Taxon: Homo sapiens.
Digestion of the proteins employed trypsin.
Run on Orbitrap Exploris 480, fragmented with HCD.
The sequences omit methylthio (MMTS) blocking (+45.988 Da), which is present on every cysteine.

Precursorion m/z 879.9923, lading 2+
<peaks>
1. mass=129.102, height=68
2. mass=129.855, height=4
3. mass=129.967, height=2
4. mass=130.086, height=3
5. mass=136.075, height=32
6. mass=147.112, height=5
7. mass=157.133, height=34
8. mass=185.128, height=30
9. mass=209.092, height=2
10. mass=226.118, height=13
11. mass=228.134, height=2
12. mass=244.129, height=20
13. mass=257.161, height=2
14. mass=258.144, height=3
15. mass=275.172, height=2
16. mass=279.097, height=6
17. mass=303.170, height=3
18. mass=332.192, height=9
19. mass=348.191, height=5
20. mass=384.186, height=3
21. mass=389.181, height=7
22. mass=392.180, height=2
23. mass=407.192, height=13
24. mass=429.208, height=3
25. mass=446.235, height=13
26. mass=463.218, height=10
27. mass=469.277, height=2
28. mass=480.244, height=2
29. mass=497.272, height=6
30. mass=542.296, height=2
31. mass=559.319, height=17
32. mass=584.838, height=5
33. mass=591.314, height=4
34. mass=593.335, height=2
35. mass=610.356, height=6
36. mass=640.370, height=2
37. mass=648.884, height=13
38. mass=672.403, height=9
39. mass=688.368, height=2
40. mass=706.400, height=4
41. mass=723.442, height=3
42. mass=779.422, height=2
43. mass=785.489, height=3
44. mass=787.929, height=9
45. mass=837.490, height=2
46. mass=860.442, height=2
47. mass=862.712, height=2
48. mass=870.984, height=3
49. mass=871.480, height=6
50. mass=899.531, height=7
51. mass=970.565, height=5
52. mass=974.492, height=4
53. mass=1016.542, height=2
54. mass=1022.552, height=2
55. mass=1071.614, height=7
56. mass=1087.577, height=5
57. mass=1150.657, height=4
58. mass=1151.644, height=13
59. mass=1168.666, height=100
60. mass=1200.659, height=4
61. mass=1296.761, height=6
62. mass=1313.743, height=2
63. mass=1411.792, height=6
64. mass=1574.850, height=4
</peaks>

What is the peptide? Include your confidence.
1. AIYDKPTANIILNGQK | secure

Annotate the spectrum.
y11 (1168.67); y1-H2O (129.10); a2 (157.13); imm(Y) (136.08); b2 (185.13); internal DK (244.13); y5 (559.32); y4 (446.24); y12++ (648.88); y11-NH3 (1151.64); internal YDK (407.19); b4 (463.22); y6 (672.40); y14++ (787.93); y3 (332.19); y10 (1071.61); y8 (899.53); internal YD (279.10); y13 (1411.79); prec-NH3++ (871.48); internal PTANI (497.27); internal PTANII (610.36); y12 (1296.76); y9 (970.57); b10 (1087.58); b3 (348.19); y1 (147.11); y11++ (584.84); b11 (1200.66); y11-H2O (1150.66); y13++ (706.40); b5 (591.31); b9 (974.49); y14 (1574.85); y7 (785.49); internal PTAN (384.19); y4-NH3 (429.21); prec-H2O++ (870.98); y1-NH3 (130.09); y2-NH3 (258.14); internal IYD (392.18); y5-NH3 (542.30); b6 (688.37); y14-NH3++ (779.42); b12 (1313.74); b8 (860.44); y12-NH3++ (640.37); y2 (275.17); y2-H2O (257.16); internal NI (228.13)

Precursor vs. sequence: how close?
Taking 879.9911 as the calculated m/z, the error equals +1.4 ppm.